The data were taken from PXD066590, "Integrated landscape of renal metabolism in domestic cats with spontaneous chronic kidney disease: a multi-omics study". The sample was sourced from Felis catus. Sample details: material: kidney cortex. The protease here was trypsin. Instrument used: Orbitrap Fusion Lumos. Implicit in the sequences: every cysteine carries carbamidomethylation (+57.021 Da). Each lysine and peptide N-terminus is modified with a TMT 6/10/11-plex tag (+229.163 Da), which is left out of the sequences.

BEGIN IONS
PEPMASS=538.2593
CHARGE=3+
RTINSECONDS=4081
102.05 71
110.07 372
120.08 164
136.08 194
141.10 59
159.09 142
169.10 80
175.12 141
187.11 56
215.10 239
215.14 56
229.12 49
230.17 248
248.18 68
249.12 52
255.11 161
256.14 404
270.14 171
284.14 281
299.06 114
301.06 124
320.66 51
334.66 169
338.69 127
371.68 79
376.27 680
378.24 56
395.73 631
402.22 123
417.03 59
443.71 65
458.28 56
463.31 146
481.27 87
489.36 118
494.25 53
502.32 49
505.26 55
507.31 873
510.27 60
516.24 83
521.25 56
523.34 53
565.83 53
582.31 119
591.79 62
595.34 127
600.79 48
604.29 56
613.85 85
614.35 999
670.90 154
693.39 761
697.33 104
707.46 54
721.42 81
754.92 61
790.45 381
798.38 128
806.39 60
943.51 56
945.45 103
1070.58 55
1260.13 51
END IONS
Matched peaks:
mz,ion
102.05,immonium E
110.07,immonium H
120.08,immonium F
136.08,immonium Y
175.12,y1
230.17,intact tag
270.14,b3++
334.66,b4++
402.22,b2
516.24,b7++
582.31,y4
697.33,y5
798.38,y6
945.45,y7
Assignment: GDHEFTDYMIR
ID confidence: near certain, 99%
Formula: C68[13C]4H106N17[15N]O22S
Share of listed intensity explained: 21%
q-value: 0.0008
From protein: Cap-specific mRNA (nucleoside-2'-O-)-methyltransferase 1 (CMTR1, A0ABI7YKI2)
Position in protein: 492-502
Precursor neutral mass: 1611.756 Da
Residues the ladder does not order: G1-D2, Y8-I10